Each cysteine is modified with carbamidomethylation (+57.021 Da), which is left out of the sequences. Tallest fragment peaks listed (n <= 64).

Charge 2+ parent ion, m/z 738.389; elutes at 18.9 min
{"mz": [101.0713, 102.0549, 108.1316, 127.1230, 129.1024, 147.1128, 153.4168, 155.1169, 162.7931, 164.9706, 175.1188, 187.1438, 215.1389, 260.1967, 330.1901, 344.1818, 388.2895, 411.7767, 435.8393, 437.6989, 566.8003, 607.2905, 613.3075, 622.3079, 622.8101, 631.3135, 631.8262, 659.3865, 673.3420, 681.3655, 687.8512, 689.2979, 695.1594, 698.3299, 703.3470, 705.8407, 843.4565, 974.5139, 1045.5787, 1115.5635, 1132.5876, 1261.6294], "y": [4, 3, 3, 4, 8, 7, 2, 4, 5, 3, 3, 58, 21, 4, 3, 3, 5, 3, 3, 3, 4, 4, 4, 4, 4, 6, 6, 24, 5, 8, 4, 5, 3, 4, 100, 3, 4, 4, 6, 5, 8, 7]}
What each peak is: immonium Q at 101.0713, immonium E at 102.0549, y1-H2O at 129.1024, y1 at 147.1128, a2 at 187.1438, b2 at 215.1389, y2 at 260.1967, b3 at 344.1818, y3 at 388.2895, y10^2 at 566.8003, y11-H2O^2 at 622.3079, y11-NH3^2 at 622.8101, y11^2 at 631.3135, y12^2 at 687.8512, y7-NH3 at 843.4565, y8 at 974.5139, y9 at 1045.5787, y10-NH3 at 1115.5635, y10 at 1132.5876, y11 at 1261.6294
Best match: TIESANQQTDKLK [99%]
PTMs: none | Monoisotopic mass: 1474.7627 Da | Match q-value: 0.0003 | Source protein: Signal recognition particle subunit SRP72 (SRP72, O76094) | Observed mass: 1474.763 Da | Residues whose order the peaks leave open: N6-D10

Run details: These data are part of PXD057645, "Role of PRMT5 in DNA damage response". Taxon: Homo sapiens. Recorded for this sample: treatment: untreated. Protein cleavage by trypsin. MS instrument: Orbitrap Exploris 240 | fragmentation: HCD.